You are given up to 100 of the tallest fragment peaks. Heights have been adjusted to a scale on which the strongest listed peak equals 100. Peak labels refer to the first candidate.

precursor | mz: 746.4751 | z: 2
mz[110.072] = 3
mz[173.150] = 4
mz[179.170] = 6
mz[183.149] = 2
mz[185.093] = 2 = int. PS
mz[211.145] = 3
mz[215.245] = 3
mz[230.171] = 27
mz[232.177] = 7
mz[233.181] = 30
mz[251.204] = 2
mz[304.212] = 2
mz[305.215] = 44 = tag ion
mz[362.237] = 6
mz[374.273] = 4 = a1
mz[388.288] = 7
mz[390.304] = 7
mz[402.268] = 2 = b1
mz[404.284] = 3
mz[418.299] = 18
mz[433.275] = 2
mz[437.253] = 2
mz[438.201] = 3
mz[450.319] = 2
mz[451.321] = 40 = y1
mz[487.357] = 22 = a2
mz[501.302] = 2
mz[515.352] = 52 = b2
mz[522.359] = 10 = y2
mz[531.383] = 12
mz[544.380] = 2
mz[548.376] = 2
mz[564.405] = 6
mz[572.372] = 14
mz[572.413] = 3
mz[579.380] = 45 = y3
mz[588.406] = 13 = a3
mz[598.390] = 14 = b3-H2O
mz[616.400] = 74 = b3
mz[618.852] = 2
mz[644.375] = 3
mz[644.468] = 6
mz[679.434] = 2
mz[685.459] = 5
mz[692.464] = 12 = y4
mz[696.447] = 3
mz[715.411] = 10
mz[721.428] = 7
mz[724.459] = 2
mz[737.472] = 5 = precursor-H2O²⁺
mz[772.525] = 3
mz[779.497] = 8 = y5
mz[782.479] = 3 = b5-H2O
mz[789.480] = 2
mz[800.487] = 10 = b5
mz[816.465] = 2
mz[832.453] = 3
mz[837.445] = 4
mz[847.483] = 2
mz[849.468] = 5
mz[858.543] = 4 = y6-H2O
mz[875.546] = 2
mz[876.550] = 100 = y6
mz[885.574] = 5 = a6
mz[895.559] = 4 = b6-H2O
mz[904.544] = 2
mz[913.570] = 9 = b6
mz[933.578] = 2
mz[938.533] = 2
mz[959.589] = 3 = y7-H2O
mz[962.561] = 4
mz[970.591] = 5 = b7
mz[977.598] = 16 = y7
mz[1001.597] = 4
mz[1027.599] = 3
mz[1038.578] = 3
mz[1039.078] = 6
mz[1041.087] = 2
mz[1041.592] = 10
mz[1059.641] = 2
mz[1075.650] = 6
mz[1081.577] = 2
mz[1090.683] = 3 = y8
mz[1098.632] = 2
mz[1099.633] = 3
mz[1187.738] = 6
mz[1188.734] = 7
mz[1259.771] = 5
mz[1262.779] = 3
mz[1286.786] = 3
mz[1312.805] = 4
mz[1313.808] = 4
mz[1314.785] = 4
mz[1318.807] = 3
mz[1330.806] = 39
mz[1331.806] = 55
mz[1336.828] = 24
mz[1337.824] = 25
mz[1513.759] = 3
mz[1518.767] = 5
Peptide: (tmtpro)-PLTPSIGAK(tmtpro)
Posterior probability: 0.99
Could also be: none in contention
Mods: a TMTpro tag on the N-terminus and a TMTpro tag on K9
Chemical formula: C56[13C]14H120N12[15N]4O18
Theoretical neutral mass: 1490.9318 Da
Bonds covered: 8 of 8
Taxon: Homo sapiens
Observed mass: 1490.936 Da
Order not fixed by the main ion series: none

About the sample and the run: Species sampled: Homo sapiens. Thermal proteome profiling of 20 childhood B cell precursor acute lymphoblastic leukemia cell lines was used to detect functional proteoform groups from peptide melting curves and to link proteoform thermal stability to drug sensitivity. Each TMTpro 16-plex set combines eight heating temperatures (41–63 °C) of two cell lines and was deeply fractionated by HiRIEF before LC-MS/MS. Sample conditions: material: cells; health: childhood B cell precursor acute lymphoblastic leukemia; extract: soluble protein after heat treatment; fraction: 57. For digestion, trypsin was used. The instrument was Q Exactive HF, and the fragmentation method was HCD.